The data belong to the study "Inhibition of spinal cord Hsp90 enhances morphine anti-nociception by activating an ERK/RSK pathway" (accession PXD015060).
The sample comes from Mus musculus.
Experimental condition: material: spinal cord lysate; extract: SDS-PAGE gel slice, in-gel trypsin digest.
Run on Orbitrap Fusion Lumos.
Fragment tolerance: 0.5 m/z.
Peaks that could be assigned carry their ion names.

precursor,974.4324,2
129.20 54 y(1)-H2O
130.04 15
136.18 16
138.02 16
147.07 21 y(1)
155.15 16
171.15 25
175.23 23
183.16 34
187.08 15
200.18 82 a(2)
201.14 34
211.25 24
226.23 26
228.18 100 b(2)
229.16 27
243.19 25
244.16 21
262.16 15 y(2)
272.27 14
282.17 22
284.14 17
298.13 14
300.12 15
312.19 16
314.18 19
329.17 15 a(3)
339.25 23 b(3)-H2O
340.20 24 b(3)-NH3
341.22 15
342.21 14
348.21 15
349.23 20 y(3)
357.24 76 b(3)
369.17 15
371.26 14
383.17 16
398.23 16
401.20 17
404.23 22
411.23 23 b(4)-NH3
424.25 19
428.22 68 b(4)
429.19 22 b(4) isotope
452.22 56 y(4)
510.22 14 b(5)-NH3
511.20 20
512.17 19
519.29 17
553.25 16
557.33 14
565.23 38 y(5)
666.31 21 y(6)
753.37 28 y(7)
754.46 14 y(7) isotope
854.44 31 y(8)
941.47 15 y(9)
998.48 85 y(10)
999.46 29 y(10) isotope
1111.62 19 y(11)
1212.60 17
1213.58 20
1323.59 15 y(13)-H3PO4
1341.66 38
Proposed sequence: NLEAVET(ph)LGSTSTICSDK
Confidence in the match: 99%
Modified residues: phosphorylation on T7; Molecular formula: C76H131N20O35PS; Mass error: -2.1 ppm; Explained intensity: 54%